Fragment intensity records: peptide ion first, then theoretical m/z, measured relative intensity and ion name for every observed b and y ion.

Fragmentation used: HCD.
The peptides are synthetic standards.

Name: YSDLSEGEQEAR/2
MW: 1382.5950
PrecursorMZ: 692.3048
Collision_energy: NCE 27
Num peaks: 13
175.119 27 y(1)
246.156 8 y(2)
251.103 18 b(2)
366.130 69 b(3)
479.214 8 b(4)
503.257 12 y(4)
632.300 20 y(5)
689.321 61 y(6)
818.364 49 y(7)
905.396 100 y(8)
1018.480 24 y(9)
1133.507 30 y(10)
1220.539 13 y(11)

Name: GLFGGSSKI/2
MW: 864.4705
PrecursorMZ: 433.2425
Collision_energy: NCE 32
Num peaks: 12
132.102 8 y(1)
171.113 26 b(2)
260.197 26 y(2)
318.181 3 b(3)
347.229 13 y(3)
348.190 6 y(7)++
434.261 7 y(4)
491.282 26 y(5)
519.256 1 b(6)
548.304 100 y(6)
695.372 56 y(7)
734.383 1 b(8)

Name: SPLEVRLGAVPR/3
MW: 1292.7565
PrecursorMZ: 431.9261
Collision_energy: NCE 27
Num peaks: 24
175.119 1 y(1)
185.092 9 b(2)
186.124 1 y(3)++
272.172 1 y(2)
298.176 2 b(3)
341.698 1 b(6)++
371.240 1 y(3)
384.746 2 y(7)++
398.240 1 b(7)++
426.751 1 b(8)++
427.219 1 b(4)
434.280 27 y(8)++
442.277 1 y(4)
462.269 1 b(9)++
498.801 54 y(9)++
499.299 30 y(5)
526.287 1 b(5)
555.343 100 y(10)++
560.330 2 b(11)++
603.870 16 y(11)++
612.383 2 y(6)
682.388 1 b(6)
852.494 1 b(8)
923.531 1 b(9)

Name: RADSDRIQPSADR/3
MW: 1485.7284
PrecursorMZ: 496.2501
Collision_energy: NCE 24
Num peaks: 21
175.119 45 y(1)
228.146 1 b(2)
273.119 2 b(5)++
273.138 3 y(5)++
337.167 1 y(6)++
343.172 18 b(3)
351.170 8 b(6)++
407.712 3 b(7)++
430.204 1 b(4)
471.759 26 y(8)++
529.273 2 y(9)++
545.231 10 b(5)
545.268 15 y(5)
563.784 3 b(10)++
572.789 40 y(10)++
599.302 5 b(11)++
630.302 3 y(11)++
656.816 100 b(12)++
665.821 16 y(12)++
673.326 2 y(6)
786.410 2 y(7)

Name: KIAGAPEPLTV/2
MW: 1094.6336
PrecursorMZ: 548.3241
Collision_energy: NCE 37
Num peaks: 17
118.086 20 y(1)
219.134 65 y(2)
242.186 3 b(2)
269.671 5 b(6)++
313.223 4 b(3)
332.218 1 y(3)
334.192 3 b(7)++
370.245 2 b(4)
382.719 4 b(8)++
429.271 11 y(4)
441.282 43 b(5)
538.335 3 b(6)
655.366 1 y(6)
667.377 100 b(7)
764.430 3 b(8)
877.514 15 b(9)
978.562 1 b(10)

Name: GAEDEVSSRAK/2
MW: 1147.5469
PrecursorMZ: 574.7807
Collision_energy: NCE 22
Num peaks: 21
129.066 27 b(2)
147.113 21 y(1)
218.150 18 y(2)
258.108 17 b(3)
373.135 36 b(4)
374.251 7 y(3)
388.717 16 y(7)++
446.230 43 y(8)++
461.283 24 y(4)
466.209 9 b(9)++
502.178 32 b(5)
510.751 78 y(9)++
546.270 8 y(10)++
548.315 100 y(5)
601.246 29 b(6)
647.383 77 y(6)
688.278 8 b(7)
776.426 39 y(7)
891.453 32 y(8)
931.412 19 b(9)
1002.449 30 b(10)

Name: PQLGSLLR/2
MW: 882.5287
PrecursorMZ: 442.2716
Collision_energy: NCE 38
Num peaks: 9
175.119 84 y(1)
226.119 64 b(2)
288.203 11 y(2)
339.203 6 b(3)
401.287 6 y(3)
488.319 4 y(4)
545.341 72 y(5)
658.425 100 y(6)
786.483 55 y(7)

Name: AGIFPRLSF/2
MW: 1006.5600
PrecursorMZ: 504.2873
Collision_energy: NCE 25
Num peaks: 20
129.066 2 b(2)
166.086 6 y(1)
242.150 33 b(3)
253.118 3 y(2)
310.182 3 y(5)++
366.202 1 y(3)
383.716 17 y(6)++
389.218 6 b(4)
421.748 1 b(8)++
440.258 4 y(7)++
468.769 1 y(8)++
486.271 1 b(5)
522.303 3 y(4)
619.356 100 y(5)
642.372 1 b(6)
755.456 3 b(7)
766.425 72 y(6)
842.488 5 b(8)
879.509 4 y(7)
936.530 6 y(8)